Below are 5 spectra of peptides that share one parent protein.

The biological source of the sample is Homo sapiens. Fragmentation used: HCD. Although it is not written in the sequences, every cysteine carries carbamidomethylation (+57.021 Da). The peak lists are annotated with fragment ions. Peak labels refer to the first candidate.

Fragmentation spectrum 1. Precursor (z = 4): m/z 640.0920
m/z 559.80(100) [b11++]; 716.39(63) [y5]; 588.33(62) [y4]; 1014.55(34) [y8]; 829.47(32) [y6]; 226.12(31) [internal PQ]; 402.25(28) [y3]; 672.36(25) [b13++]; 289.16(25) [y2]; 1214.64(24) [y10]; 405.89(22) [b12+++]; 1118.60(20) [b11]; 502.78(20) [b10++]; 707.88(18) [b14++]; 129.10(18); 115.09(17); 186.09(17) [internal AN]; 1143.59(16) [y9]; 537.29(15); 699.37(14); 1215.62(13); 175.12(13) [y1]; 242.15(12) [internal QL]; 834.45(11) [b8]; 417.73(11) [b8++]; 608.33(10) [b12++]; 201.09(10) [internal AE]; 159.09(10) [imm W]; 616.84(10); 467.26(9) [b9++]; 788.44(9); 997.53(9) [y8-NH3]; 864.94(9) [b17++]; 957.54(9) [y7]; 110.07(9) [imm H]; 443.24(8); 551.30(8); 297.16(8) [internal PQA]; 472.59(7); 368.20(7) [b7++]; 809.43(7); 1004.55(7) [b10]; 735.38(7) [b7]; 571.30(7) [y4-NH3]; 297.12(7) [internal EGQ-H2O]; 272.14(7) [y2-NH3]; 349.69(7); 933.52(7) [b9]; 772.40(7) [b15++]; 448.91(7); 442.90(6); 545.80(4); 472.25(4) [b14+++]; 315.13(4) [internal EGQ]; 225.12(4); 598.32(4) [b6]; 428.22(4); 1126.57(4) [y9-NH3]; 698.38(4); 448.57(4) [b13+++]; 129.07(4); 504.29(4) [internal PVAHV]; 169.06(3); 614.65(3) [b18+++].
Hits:
* SDKPVAHVVANPQAEGQLQWLNR, probability 99%

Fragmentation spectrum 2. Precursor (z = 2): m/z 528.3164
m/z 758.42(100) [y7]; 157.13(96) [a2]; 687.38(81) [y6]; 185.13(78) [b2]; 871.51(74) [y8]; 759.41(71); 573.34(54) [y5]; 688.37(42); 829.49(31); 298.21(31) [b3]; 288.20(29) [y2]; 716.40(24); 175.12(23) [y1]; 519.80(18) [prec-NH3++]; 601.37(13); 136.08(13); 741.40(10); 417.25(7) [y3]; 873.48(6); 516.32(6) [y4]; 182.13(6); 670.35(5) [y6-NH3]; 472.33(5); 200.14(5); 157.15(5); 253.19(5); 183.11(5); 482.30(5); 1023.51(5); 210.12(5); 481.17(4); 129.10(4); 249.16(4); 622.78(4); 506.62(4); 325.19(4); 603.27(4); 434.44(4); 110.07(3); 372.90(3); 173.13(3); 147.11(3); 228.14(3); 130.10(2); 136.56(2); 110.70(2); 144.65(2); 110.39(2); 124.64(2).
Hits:
* ALLANGVELR, probability 99%

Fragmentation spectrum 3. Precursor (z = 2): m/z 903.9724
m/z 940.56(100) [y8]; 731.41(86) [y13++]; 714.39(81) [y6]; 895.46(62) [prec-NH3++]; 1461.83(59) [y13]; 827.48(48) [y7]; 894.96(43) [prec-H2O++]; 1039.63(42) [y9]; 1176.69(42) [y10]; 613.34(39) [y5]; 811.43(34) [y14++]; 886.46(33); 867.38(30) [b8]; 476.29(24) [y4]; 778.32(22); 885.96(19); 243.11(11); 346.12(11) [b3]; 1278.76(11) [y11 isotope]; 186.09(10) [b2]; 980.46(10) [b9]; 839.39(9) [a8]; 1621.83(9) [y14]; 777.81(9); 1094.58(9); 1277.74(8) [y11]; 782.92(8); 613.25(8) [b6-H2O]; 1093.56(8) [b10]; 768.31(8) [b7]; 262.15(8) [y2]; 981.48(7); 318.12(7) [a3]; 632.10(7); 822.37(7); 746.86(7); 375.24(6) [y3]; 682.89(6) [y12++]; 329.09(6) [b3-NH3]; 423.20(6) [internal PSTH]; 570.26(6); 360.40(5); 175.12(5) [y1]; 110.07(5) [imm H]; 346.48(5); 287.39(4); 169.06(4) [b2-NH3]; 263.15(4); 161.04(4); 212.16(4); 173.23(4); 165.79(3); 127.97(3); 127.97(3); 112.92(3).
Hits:
* QGCPSTHVLLTHTISR, probability 98%

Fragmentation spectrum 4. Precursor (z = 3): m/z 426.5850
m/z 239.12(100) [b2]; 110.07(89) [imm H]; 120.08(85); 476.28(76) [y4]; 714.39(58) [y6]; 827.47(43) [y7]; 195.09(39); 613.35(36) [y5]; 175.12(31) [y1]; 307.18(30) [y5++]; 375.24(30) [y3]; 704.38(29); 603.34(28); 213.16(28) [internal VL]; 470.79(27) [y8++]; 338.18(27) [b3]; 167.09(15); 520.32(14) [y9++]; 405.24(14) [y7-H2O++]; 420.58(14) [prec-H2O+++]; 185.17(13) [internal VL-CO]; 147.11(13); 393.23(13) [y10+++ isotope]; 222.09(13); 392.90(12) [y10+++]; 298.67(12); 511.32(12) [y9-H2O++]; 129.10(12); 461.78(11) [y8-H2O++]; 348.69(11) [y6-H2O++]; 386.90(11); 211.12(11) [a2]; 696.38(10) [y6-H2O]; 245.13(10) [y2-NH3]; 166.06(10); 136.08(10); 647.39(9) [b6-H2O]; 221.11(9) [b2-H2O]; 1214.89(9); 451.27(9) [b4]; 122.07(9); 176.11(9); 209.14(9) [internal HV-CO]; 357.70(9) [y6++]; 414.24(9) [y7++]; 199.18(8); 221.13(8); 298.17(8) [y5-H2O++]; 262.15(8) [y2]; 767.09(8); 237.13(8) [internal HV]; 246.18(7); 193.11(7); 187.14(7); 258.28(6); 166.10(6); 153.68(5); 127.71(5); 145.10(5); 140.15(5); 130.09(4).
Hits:
* THVLLTHTISR, probability 99%

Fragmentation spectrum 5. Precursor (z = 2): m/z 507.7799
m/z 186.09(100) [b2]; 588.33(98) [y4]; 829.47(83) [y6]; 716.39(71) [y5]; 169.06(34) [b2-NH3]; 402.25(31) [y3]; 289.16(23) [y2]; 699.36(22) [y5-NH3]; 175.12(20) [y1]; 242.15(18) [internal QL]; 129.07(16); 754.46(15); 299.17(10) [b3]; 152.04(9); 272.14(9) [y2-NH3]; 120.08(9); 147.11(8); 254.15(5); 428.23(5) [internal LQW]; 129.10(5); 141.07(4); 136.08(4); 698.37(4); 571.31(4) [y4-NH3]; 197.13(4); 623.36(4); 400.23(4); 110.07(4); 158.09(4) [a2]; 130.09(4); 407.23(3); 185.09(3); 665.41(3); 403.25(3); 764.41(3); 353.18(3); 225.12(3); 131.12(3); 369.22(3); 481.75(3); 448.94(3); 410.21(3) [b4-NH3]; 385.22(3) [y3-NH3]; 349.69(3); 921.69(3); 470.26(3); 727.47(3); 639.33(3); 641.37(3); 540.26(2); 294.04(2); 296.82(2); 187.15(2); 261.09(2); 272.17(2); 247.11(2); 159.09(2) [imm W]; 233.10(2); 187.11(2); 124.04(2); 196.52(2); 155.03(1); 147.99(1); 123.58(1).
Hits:
* GQLQWLNR, probability 99%

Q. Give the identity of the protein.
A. Tumor necrosis factor (TNF, P01375).

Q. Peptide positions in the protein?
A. SDKPVAHVVANPQAEGQLQWLNR (85-107), GQLQWLNR (100-107), ALLANGVELR (111-120), QGCPSTHVLLTHTISR (143-158), THVLLTHTISR (148-158).

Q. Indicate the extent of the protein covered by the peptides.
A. 49 of 233 residues; coverage 21%.